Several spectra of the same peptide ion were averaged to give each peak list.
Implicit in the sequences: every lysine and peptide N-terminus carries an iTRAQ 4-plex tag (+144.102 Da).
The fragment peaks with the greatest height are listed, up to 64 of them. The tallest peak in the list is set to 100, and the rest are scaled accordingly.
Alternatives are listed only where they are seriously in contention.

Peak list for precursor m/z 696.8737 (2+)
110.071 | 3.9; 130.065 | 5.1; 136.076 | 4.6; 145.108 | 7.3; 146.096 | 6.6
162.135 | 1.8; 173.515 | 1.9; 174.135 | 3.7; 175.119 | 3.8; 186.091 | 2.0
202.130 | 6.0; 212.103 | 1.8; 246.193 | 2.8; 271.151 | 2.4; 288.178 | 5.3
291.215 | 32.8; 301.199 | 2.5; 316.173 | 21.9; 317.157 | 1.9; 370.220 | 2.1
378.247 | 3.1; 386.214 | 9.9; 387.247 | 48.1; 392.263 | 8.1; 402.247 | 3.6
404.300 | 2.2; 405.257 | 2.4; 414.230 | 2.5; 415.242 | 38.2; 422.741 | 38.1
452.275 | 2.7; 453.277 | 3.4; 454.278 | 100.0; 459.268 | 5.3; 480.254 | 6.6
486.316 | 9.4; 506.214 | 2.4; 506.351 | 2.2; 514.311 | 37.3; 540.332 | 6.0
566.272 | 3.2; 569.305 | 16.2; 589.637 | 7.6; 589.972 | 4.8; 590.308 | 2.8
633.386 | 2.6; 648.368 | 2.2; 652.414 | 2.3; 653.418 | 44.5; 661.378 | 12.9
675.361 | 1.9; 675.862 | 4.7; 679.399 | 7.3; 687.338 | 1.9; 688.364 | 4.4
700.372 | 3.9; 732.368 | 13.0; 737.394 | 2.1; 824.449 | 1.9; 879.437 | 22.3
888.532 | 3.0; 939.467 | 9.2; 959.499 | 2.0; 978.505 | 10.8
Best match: GNVVFYDYK (confident)
Modifications: only the fixed ones
Elemental formula: C61[13C]6H97N13[15N]2O17
Calculated mass: 1391.7329 Da
Share of listed intensity explained: 64%
Cleavages seen: 8 of 8
Order not fixed by the main ion series: none
Labelled peaks:
110.071 | 3.9 (?); 130.065 | 5.1 (?); 136.076 | 4.6 (imm. Y); 145.108 | 7.3 (tag ion); 146.096 | 6.6 (?)
162.135 | 1.8 (?); 173.515 | 1.9 (?); 174.135 | 3.7 (a1); 175.119 | 3.8 (?); 186.091 | 2.0 (?)
202.130 | 6.0 (b1); 212.103 | 1.8 (?); 246.193 | 2.8 (?); 271.151 | 2.4 (?); 288.178 | 5.3 (a2)
291.215 | 32.8 (y1); 301.199 | 2.5 (?); 316.173 | 21.9 (b2); 317.157 | 1.9 (?); 370.220 | 2.1 (?)
378.247 | 3.1 (?); 386.214 | 9.9 (?); 387.247 | 48.1 (a3); 392.263 | 8.1 (?); 402.247 | 3.6 (?)
404.300 | 2.2 (?); 405.257 | 2.4 (?); 414.230 | 2.5 (?); 415.242 | 38.2 (b3); 422.741 | 38.1 (?)
452.275 | 2.7 (?); 453.277 | 3.4 (?); 454.278 | 100.0 (y2); 459.268 | 5.3 (?); 480.254 | 6.6 (?)
486.316 | 9.4 (a4); 506.214 | 2.4 (?); 506.351 | 2.2 (?); 514.311 | 37.3 (b4); 540.332 | 6.0 (?)
566.272 | 3.2 (?); 569.305 | 16.2 (y3); 589.637 | 7.6 (?); 589.972 | 4.8 (?); 590.308 | 2.8 (?)
633.386 | 2.6 (a5); 648.368 | 2.2 (?); 652.414 | 2.3 (?); 653.418 | 44.5 (?); 661.378 | 12.9 (b5)
675.361 | 1.9 (?); 675.862 | 4.7 (?); 679.399 | 7.3 (?); 687.338 | 1.9 (?); 688.364 | 4.4 (precursor-NH3++)
700.372 | 3.9 (?); 732.368 | 13.0 (y4); 737.394 | 2.1 (?); 824.449 | 1.9 (b6); 879.437 | 22.3 (y5)
888.532 | 3.0 (?); 939.467 | 9.2 (b7); 959.499 | 2.0 (?); 978.505 | 10.8 (y6)

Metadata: Taxon: Plasmodium falciparum. The spectra were recorded with HCD fragmentation.